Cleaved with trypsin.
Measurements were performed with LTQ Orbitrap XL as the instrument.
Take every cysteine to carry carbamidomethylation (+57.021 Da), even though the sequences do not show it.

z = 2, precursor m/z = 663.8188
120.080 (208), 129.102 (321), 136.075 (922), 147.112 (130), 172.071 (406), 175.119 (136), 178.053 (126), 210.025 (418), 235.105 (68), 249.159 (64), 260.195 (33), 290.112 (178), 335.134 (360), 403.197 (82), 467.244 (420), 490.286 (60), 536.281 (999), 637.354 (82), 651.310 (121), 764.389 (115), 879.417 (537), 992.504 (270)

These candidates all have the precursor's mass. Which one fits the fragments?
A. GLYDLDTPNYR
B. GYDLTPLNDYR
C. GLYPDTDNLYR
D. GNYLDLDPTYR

D
Series b and y, matched ions: 1 for A, 1 for B, 1 for C and 8 for D.

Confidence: high
Ion assignments: imm(Y) 136.075, b(2) 172.071, y(1) 175.119, b(3) 335.134, y(4) 536.281, y(5) 651.310, y(6) 764.389, y(7) 879.417, y(8) 992.504